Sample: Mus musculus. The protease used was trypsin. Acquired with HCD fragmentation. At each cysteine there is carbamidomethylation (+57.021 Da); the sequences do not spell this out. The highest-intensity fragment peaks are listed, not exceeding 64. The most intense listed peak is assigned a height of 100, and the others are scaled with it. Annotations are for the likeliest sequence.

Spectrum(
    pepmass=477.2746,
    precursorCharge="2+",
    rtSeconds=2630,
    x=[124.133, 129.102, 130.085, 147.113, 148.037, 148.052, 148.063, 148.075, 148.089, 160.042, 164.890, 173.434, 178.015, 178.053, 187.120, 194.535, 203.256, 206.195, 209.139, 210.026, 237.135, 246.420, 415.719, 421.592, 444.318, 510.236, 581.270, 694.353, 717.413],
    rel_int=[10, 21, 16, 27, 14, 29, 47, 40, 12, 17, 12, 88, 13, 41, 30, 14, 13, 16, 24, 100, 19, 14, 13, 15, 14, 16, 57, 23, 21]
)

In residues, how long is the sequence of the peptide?
It has 9 residues.

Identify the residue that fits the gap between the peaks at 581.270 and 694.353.
A gap of 113.083 fits leucine or isoleucine (L/I), residue mass 113.084.

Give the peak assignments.
y1-H2O = 129.102 | y1-NH3 = 130.085 | y1 = 147.113 | a2 = 209.139 | b2 = 237.135 | y4 = 444.318 | b5 = 510.236 | b6 = 581.270 | b7 = 694.353 | y7 = 717.413

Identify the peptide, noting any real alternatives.
HVDSAALIK [99%]

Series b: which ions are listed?
b2, b5, b6 and b7.